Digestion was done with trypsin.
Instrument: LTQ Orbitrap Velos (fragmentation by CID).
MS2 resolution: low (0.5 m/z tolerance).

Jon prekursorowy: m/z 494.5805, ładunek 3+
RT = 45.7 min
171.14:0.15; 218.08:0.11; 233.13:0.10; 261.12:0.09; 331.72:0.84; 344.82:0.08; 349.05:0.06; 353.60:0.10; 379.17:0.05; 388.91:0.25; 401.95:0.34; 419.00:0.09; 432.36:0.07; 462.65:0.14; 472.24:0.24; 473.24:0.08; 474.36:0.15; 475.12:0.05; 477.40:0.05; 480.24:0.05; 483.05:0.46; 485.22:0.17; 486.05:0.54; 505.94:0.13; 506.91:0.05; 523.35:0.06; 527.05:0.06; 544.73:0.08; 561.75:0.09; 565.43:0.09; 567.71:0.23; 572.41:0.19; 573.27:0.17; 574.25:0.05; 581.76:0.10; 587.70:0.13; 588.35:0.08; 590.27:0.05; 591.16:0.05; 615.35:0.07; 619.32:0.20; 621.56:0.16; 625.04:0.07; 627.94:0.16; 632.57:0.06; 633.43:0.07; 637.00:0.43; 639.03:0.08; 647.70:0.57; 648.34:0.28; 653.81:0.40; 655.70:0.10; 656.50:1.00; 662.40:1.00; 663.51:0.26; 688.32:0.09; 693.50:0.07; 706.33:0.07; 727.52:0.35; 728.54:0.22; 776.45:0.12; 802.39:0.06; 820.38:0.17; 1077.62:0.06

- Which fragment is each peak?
  171.14 b2 | 218.08 y2 | 331.72 y6^2 | 344.82 b7-18^2 | 353.60 b7^2 | 388.91 y7^2 | 401.95 b8-18^2 | 432.36 y8^2 | 472.24 b5 | 473.24 b5 M+1 | 505.94 y9^2 | 565.43 y5 | 619.32 b6 | 656.50 y12^2 | 662.40 y6 | 663.51 y6 M+1 | 688.32 b7-18 | 706.33 b7 | 776.45 y7 | 802.39 b8-18 | 820.38 b8

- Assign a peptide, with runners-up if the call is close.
  1. AVDGEFSNPYALAK | 99%

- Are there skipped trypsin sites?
  There are none.

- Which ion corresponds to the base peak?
  mz=662.40; ion=y6; description=the last 6 residues (PYALAK), charge 1+

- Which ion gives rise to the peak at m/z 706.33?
  m/z 706.33 is labelled b7, which refers to the first 7 residues (AVDGEFS), charge 1+.

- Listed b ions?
  b2, b5, b6, b7 and b8.